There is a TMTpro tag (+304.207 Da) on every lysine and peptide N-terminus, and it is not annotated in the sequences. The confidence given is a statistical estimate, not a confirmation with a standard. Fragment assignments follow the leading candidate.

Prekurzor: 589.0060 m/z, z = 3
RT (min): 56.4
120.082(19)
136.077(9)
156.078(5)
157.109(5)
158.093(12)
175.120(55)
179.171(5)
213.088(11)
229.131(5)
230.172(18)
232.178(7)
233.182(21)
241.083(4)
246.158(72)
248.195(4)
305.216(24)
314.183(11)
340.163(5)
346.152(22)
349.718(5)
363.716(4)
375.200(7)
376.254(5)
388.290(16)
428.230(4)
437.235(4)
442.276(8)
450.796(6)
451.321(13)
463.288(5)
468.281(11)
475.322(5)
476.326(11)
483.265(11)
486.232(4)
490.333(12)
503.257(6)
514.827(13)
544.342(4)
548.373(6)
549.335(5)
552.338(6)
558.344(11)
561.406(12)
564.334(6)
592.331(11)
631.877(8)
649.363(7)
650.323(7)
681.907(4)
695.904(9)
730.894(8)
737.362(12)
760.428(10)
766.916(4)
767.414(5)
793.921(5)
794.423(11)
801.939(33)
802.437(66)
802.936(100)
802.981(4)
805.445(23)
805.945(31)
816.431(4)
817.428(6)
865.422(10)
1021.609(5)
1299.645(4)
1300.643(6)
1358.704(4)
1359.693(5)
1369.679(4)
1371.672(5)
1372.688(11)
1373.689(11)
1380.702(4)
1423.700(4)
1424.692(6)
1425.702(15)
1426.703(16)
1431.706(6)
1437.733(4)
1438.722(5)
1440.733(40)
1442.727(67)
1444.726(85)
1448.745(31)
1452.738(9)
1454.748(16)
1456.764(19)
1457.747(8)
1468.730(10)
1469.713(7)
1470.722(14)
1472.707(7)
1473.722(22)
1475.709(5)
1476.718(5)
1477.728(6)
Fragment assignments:
175.12	y1
246.16	y2
375.20	y3
503.26	y4
650.32	y5
737.36	y6
865.42	y7
649.36	y8^2+
468.28	b1
450.80	b2^2+
514.83	b3^2+
558.34	b4^2+
631.88	b5^2+
695.90	b6^2+
760.43	b7^2+
157.11	y1-H2O
158.09	y1-NH3
229.13	y2-NH3
486.23	y4-NH3
549.34	b4-H2O^2+
120.08	imm. F
136.08	imm. Y
305.22	tag ion
Ranking:
1) YKQSFQEAR (secure)
Molecular formula: C67[13C]14H127N17[15N]4O22
Intensity explained: 24%
Bonds covered: 8 of 8
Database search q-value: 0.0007
Source protein: Nuclear distribution protein nudE-like 1 (Ndel1, Q9ERR1)
Protein positions: 26-34
Measured neutral mass: 1763.996 Da
Order not fixed by the main ion series: none

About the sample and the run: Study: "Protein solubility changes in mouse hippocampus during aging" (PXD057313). The biological source of the sample is Mus musculus. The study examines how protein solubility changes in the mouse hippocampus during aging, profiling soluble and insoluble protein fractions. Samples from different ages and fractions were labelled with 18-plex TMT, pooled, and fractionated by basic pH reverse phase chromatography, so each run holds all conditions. Experimental condition: run type: fraction series; material: hippocampus; fraction: 8. Digest: trypsin. The spectra come from Orbitrap Exploris 480, and fragmentation was by HCD.